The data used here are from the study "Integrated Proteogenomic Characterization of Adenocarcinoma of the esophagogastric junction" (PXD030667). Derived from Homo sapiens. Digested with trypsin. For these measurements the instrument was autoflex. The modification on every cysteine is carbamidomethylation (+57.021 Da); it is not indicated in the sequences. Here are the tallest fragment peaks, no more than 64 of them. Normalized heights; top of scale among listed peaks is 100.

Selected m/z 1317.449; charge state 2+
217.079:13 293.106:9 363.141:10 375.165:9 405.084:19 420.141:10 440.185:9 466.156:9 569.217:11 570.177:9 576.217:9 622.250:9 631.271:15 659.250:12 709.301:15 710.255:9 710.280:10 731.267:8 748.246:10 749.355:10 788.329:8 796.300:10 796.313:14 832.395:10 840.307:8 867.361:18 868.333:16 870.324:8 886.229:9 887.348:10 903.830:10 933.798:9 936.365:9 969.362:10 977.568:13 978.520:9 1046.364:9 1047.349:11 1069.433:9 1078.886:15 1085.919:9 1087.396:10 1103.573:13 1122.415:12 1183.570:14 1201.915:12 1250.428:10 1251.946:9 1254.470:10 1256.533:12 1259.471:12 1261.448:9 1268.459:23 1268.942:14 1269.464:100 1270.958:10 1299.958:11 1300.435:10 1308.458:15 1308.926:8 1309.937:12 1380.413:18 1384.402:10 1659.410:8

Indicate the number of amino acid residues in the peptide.
A total of 23 residues.

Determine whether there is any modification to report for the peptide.
Yes. What should be reported: phosphorylation on S8.

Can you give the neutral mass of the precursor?
2632.883 Da, the result of (m/z minus 1.00728) times 2.

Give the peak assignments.
622.250 = y(5), 709.301 = y(6), 796.313 = y(7), 867.361 = y(8), 1069.433 = y(10), 1046.364 = y(19) 2+, 731.267 = b(6), 868.333 = b(7), 1380.413 = b(11), 1078.886 = y(20)-H3PO4 2+, 1122.415 = y(21)-H3PO4 2+, 1268.459 = precursor-H3PO4 2+, 1308.458 = precursor-H2O 2+, 1308.926 = precursor-NH3 2+

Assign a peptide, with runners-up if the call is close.
YESYGMHS[Phospho]DDDANSDASSACSER (95%); else YESYGMHSDDDANS[Phospho]DASSACSER (5%)
These differ only in where the modification sits.

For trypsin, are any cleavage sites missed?
None present.

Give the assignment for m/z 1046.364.
The ion at m/z 1046.364 is y(19) 2+, corresponding to the last 19 residues (GMHSDDDANSDASSACSER), charge 2+.